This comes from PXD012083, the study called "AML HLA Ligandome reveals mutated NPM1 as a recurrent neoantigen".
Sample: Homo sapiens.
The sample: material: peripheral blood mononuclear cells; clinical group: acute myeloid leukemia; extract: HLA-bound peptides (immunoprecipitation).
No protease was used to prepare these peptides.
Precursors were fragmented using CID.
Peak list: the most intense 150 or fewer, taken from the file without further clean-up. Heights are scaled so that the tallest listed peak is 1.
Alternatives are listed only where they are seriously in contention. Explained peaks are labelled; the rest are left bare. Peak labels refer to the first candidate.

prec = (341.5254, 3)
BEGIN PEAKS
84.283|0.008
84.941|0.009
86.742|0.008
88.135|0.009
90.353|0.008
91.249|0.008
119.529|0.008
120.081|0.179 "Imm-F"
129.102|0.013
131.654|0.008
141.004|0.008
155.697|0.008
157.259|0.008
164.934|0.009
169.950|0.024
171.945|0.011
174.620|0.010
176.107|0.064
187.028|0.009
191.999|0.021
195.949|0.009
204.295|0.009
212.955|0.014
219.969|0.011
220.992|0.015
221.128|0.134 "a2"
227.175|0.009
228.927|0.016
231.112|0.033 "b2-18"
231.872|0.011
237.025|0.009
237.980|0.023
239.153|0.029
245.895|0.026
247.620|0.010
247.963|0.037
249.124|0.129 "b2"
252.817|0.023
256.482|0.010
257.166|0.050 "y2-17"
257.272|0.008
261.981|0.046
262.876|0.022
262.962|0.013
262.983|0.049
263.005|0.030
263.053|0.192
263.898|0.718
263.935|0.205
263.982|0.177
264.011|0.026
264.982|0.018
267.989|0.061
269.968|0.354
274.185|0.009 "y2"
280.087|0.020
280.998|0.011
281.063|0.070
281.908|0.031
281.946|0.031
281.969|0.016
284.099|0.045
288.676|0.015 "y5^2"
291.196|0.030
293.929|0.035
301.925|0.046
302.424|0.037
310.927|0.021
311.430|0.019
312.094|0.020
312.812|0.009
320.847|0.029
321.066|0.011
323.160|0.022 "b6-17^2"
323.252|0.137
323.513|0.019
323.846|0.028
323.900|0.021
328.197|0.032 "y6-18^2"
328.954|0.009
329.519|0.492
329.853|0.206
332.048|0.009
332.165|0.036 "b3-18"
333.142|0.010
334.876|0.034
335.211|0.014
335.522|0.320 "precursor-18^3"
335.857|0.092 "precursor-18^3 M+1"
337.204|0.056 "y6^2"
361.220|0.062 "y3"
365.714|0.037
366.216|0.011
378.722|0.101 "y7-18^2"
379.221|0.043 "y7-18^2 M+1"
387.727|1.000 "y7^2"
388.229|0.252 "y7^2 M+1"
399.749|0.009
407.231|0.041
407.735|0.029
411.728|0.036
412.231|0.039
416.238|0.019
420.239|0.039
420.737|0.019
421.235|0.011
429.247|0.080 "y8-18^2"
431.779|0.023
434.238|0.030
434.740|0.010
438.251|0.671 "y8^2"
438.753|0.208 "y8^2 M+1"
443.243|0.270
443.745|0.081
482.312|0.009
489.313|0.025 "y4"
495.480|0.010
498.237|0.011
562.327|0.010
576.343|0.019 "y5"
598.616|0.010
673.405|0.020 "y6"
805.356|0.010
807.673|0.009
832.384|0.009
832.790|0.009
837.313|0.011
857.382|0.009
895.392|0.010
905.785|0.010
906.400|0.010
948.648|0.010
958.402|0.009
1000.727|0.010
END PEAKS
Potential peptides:
1) FTTPSKSVR (0.99)
Modifications: none
Formula: C45H75N13O14
Error: -1.2 ppm
Matched intensity: 43%
Backbone bonds with an ion: 7 of 8
Source protein: Ribosomal L1 domain-containing protein 1 (RSL1D1, O76021)
Position in protein: 463-471